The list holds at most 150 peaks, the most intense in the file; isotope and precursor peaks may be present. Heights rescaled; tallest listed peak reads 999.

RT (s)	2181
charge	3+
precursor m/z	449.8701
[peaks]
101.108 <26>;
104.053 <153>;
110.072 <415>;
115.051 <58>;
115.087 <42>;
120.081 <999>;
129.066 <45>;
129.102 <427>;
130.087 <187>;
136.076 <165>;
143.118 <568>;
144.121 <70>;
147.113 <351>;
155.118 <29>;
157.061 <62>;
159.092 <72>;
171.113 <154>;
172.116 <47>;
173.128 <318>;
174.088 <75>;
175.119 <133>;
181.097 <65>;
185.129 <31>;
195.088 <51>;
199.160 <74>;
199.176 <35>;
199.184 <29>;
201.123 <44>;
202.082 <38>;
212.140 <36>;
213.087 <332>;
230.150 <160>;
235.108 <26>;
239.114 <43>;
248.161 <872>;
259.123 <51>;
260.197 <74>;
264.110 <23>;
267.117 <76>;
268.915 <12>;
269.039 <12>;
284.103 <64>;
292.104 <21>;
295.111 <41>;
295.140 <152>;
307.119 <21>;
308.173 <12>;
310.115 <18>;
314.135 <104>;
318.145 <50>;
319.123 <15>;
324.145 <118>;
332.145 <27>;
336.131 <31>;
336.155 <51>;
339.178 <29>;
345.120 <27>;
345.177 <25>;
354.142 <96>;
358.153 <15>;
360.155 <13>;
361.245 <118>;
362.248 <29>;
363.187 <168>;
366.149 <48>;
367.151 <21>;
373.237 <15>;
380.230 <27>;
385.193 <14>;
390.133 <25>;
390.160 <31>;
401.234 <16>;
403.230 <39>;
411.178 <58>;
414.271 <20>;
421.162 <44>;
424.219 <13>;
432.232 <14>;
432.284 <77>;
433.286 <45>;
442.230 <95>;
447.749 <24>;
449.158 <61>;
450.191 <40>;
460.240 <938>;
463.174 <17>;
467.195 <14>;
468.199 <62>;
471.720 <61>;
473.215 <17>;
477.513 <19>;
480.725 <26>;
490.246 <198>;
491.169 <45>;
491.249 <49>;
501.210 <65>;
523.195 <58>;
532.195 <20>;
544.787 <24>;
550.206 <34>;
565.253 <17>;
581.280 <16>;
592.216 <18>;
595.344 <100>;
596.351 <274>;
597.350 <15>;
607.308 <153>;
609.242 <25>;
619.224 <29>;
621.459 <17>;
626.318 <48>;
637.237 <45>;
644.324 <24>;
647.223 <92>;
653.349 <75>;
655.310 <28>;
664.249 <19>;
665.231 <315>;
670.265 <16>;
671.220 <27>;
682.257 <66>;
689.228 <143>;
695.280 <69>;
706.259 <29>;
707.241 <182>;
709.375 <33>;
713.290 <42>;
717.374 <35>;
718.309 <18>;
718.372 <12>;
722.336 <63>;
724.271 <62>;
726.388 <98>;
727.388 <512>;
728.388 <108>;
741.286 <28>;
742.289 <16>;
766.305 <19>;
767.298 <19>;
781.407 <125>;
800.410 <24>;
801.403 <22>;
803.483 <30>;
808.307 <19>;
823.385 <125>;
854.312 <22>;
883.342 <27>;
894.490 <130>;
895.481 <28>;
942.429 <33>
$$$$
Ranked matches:
1. NSWHTDFPDTK: 0.99
Modified residues: none
Chemical formula: C60H82N16O20
Theoretical neutral mass: 1346.5891 Da
Explained intensity: 43%
Bonds covered: 9 of 10
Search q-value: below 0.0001
Protein match: Thioredoxin family protein (FUT82_13840, A0A0B7GT42)
Position in protein: 23-33
Matched peaks:
120.08,F immonium
460.24,y4
248.16,y2
129.10,y1-H2O
110.07,H immonium
147.11,y1
130.09,y1-NH3
363.19,y3
230.15,y2-H2O
607.31,y5
823.39,y7
314.14,internal-PDT
354.14,internal-HTD
442.23,y4-H2O
174.09,a2
159.09,W immonium
501.21,internal-HTDF
722.34,y6
724.27,b6-NH3
471.72,y8-H2O++
411.18,internal-SWH
202.08,b2
942.43,y8-H2O
336.13,internal-HTD-H2O
101.11,K immonium
480.73,y8++
609.24,b5-NH3
345.18,y3-H2O
565.25,y9-NH3++
360.16,internal-DFP
Probably mixed in: AVMYATLK (2+, m/z 448.75): b2 171.11, y2 260.20, y3 361.25, y4 432.28, y5 595.34, y6 726.39

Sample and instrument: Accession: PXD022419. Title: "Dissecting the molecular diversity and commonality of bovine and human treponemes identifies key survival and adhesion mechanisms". Conditions of this sample: organism: Treponema phagedenis; material: cell pellet. Digest: trypsin. Spectra from Q Exactive.